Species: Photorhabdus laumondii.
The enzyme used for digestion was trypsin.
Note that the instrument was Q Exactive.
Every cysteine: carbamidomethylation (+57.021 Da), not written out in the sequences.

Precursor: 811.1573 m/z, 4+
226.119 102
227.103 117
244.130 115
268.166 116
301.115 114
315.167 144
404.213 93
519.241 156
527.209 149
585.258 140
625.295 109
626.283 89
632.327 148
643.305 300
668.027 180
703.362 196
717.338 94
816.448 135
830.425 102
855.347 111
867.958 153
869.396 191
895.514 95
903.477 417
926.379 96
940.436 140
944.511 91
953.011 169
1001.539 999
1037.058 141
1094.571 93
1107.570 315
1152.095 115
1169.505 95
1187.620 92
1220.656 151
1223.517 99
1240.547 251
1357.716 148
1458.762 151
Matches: {"DKAPSGSPEANDAPVAYLTHIYQLALDQEK": 0.99}
PTMs: none; Elemental formula: C143H221N37O49; Theoretical neutral mass: 3240.5939 Da; Precursor mass error: +1.9 ppm; Bond coverage: 21 of 29; From protein: Virulence plasmid A protein (GPY51_13260, A0A6L9JSS2); Observed mass: 3240.600 Da; Stretches of unproven order: D1-K2, P4-S7, P8-E9, Y17-L18, Q28-K30
Marked peaks: [(1001.539, "y(17)++"), (903.477, "y(15)++"), (1107.570, "y(9)"), (643.305, "b(7)"), (1240.547, "b(13)"), (703.362, "y(6)"), (869.396, "b(9)"), (668.027, "y(17)+++"), (953.011, "y(16)++"), (519.241, "y(4)"), (867.958, "y(14)++"), (1458.762, "y(12)"), (1220.656, "y(10)"), (527.209, "internal-PEAND"), (632.327, "y(5)"), (1357.716, "y(11)"), (315.167, "b(3)"), (1037.058, "y(18)++"), (940.436, "b(10)"), (585.258, "b(12)++"), (816.448, "y(7)"), (227.103, "b(2)-NH3"), (268.166, "internal-APV"), (244.130, "b(2)"), (301.115, "internal-AND"), (625.295, "b(7)-H2O"), (226.119, "b(2)-H2O"), (1223.517, "b(13)-NH3"), (1169.505, "b(12)"), (404.213, "y(3)"), (1094.571, "y(19)++"), (944.511, "y(8)"), (626.283, "b(7)-NH3")]